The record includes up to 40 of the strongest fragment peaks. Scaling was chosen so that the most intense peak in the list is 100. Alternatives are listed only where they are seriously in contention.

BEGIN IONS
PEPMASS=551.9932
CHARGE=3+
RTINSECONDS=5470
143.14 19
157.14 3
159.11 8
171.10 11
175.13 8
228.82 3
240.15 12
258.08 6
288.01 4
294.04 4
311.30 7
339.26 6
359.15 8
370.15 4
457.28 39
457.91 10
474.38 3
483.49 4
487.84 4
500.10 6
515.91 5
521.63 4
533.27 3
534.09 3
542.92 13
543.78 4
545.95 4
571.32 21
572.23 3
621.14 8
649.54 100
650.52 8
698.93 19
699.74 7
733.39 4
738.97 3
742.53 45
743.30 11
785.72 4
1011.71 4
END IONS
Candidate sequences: {"GLSVGVIDGLIRDAIR": "99%"}
Theoretical neutral mass: 1652.9574 Da
Precursor error: +0.3 ppm
Explained intensity: 69%
Bonds covered: 8 of 15
Order not fixed by the main ion series: G1-L2, G5-V6, I7-D8, G9-D13
Fragment ions:
175.13 → y(1)
288.01 → y(2)
359.15 → y(3)
457.28 → y(8) 2+
571.32 → y(10) 2+
649.54 → y(12) 2+
698.93 → y(13) 2+
742.53 → y(14) 2+
171.10 → b(2)
258.08 → b(3)
157.14 → y(1)-H2O
733.39 → y(14)-H2O 2+
240.15 → b(3)-H2O
143.14 → a(2)
545.95 → precursor-H2O 3+

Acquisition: This one is from Methylorubrum extorquens PA1. Recorded for this sample: strain: PA1; material: bacterial cells; setting: in planta (Arabidopsis thaliana phyllosphere). The peptides come from proteins digested with trypsin. Spectra were recorded on Orbitrap Fusion using HCD fragmentation. Fragments were measured at unit resolution, so match them within 0.5 m/z.